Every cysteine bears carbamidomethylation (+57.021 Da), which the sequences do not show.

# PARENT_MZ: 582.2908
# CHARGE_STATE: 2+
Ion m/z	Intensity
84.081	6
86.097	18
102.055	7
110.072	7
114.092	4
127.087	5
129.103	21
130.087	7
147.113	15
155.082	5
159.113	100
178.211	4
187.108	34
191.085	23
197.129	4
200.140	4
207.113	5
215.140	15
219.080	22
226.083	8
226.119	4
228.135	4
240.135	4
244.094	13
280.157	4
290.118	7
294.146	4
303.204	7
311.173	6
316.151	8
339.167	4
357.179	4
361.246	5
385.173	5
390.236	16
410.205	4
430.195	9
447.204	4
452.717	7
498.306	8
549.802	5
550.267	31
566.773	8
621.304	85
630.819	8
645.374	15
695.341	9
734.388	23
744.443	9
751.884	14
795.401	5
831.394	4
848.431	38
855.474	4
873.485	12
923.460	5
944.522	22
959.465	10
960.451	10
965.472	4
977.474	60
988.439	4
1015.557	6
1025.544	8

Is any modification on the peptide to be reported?
Modifications to report: none.

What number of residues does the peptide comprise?
11 residues.

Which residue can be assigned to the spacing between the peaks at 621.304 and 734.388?
The gap amounts to 113.084; the matching residue is leucine or isoleucine (L/I) at residue mass 113.084.

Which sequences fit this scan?
- SVENIACSGVK	near certain

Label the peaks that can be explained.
[(84.081, "K-NH3 immonium"), (86.097, "L/I immonium"), (102.055, "E immonium"), (129.103, "y1-H2O"), (130.087, "y1-NH3"), (147.113, "y1"), (159.113, "a2"), (187.108, "b2"), (200.140, "internal-NI-CO"), (226.083, "internal-EN-H2O"), (228.135, "internal-NI"), (244.094, "internal-EN"), (303.204, "y3"), (316.151, "b3"), (339.167, "internal-ENI-H2O"), (357.179, "internal-ENI"), (390.236, "y4"), (430.195, "b4"), (550.267, "y5"), (621.304, "y6"), (734.388, "y7"), (848.431, "y8"), (959.465, "y9-H2O"), (960.451, "y9-NH3"), (977.474, "y9")]